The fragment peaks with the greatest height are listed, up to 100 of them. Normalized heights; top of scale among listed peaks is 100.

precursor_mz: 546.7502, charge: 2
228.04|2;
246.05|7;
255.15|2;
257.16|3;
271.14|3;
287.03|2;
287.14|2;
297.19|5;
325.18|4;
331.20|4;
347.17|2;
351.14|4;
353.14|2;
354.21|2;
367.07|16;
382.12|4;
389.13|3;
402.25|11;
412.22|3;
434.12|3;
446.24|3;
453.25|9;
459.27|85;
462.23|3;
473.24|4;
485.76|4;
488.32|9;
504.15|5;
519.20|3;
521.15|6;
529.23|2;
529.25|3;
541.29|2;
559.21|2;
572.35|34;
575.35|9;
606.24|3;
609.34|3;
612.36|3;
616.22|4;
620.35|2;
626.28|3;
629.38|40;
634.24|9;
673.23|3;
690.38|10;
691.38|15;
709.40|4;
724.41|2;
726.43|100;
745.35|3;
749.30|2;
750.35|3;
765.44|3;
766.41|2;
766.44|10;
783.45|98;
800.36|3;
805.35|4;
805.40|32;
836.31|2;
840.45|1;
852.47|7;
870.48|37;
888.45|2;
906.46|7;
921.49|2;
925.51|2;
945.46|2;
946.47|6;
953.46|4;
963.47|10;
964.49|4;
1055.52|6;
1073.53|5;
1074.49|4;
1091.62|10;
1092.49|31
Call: C[Cysteinyl]SGPGLGAGVR
Probability: 90%
PTMs: cysteinylation on C1; Elemental formula: C42H73N15O15S2; Calculated monoisotopic mass: 1091.4852 Da; Mass error: +0.6 ppm; Intensity explained: 66%; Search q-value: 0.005; Source protein: Filamin-C (FLNC, Q14315); Protein positions: 1448-1458; Taxon: Homo sapiens; Neutral mass: 1091.486 Da
Peaks accounted for:
mz,ion
257.16,y2-NH3
331.20,y3
367.07,b3
402.25,y4
453.25,int. PGLGAG
459.27,y5
521.15,b5
572.35,y6
606.24,a6
616.22,b6-H2O
629.38,y7
634.24,b6
709.40,y8-NH3
726.43,y8
766.41,y9-NH3
783.45,y9
852.47,y10-H2O
870.48,y10
1092.49,prec

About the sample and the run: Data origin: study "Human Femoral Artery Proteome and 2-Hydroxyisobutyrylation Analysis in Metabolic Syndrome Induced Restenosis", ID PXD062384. The sample comes from Homo sapiens. The proteins were cleaved with trypsin. The spectra were recorded on timsTOF Pro. Processing: isotope clusters collapsed and converted to charge 1; other peaks left as measured.